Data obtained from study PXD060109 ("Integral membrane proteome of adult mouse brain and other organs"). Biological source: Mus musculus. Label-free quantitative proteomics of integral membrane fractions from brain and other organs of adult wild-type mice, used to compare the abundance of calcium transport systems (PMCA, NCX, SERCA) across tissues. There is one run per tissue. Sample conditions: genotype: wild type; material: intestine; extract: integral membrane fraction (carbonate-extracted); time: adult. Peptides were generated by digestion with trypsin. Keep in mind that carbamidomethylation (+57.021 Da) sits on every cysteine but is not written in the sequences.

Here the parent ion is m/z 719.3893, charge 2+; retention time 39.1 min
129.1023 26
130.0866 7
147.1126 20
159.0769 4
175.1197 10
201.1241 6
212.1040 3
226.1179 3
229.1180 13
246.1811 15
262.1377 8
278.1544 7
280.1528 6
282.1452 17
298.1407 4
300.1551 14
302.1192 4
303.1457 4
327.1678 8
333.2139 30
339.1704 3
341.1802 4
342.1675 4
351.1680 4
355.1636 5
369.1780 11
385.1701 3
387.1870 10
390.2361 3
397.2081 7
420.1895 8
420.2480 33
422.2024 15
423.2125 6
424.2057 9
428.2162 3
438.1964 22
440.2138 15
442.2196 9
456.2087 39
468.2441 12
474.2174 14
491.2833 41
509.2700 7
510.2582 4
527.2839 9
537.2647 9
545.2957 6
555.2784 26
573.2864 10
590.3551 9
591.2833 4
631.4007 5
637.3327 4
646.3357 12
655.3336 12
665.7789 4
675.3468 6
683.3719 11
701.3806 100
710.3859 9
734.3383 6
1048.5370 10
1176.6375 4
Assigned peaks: 147.1126 y1, 262.1377 y2, 390.2361 y3, 631.4007 b5, 1048.5370 b9, 1176.6375 b10, 646.3357 b11^2, 129.1023 y1-H2O, 130.0866 y1-NH3, 303.1457 b2-NH3, 637.3327 b11-H2O^2, 710.3859 p-H2O^2
Peptide call: YRVVLSSQDKDK
Conf.: 0.90
Modified residues: none; Formula: C62H104N18O21; Monoisotopic mass: 1436.7623 Da; Backbone bonds with an ion: 4 of 11; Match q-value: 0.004; Protein match: BOS complex subunit NOMO1 (Nomo1, Q6GQT9); Organism: Mus musculus